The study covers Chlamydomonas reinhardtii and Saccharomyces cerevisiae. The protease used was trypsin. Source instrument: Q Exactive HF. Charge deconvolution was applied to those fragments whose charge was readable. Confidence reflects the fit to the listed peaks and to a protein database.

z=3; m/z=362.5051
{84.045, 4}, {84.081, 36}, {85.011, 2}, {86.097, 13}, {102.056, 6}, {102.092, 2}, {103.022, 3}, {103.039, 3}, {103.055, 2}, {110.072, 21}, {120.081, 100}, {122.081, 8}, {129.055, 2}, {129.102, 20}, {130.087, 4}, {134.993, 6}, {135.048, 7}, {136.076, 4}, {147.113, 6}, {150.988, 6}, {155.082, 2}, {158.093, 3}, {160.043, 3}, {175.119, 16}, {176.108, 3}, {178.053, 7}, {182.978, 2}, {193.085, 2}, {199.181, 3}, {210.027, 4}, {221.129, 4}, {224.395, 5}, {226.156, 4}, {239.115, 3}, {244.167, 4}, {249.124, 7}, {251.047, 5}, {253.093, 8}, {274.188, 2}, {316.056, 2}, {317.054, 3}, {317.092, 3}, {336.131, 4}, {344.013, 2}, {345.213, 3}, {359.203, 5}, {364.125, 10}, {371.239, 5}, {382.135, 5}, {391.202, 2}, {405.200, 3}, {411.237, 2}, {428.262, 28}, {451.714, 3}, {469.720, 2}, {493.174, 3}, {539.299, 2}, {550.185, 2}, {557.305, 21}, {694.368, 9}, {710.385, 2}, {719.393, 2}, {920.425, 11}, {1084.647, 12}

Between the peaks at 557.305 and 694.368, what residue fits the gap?
The separation is 137.063, consistent with histidine (H) at residue mass 137.059.

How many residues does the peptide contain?
9 residues in total.

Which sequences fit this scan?
FEDHEGPVR (very high, 99%)

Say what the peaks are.
y1	175.119
y2	274.188
y3	371.239
y4	428.262
y5	557.305
y6	694.368
y7^2	405.200
y8^2	469.720
y1-NH3	158.093
y4-NH3	411.237
y5-H2O	539.299
y8-H2O	920.425
a2	249.124
internal GP	155.082
internal DH	253.093
internal EDH-H2O	364.125
internal EDH	382.135
imm E-H2O	84.045
imm E	102.056
imm H	110.072
imm F	120.081